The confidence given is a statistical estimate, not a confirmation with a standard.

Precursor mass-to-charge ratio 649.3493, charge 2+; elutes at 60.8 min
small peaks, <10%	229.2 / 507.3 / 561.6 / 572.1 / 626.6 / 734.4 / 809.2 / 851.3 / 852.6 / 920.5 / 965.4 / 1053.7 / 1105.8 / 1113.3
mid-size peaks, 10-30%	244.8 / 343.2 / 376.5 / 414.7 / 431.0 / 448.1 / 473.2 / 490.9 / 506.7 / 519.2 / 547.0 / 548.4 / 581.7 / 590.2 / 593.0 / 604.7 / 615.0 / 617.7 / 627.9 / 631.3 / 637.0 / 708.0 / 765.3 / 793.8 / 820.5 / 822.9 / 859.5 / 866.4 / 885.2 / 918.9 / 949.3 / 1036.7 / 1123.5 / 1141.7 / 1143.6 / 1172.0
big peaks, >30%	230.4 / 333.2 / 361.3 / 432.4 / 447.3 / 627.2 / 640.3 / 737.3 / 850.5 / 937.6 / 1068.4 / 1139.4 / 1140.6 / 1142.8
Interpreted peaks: {"y3 +WSR": 448.1, "y6 +GFI": 765.3, "y7 +T": 866.4, "y8 +A": 937.6, "b1 +[TMT6plex]-M": 361.3, "b2 +A": 432.4, "b4 +TG": 590.2, "b5 +F": 737.3, "b6 +I": 850.5, "b8 +WS": 1123.5, "b4-H2O": 572.1, "a1": 333.2, "precursor-H2O²⁺": 640.3, "b6 13C": 851.3}
Rank 1: [TMT6plex]-MATGFIWSR, probability 0.99
Mods: a TMT 6/10/11-plex tag on the N-terminus
Formula: C57[13C]4H93N14[15N]O14S
Monoisotopic mass: 1296.6852 Da
Error: -0.9 ppm
Bonds covered: 7 of 8
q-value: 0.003
Observed mass: 1296.684 Da
Peptide ends: one end was not made by the enzyme
Stretches of unproven order: W7-S8

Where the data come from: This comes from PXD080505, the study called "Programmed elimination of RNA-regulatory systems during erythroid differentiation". Species listed for the study: Homo sapiens and Mus musculus. Sample details: material: sorted blood reticulocytes; method: TMT multiplexed, SPS-MS3 with FAIMS; fraction: BPRP fraction 07. The digesting enzyme was trypsin. Acquired with CID fragmentation. Fragment m/z values are accurate only to about 0.5.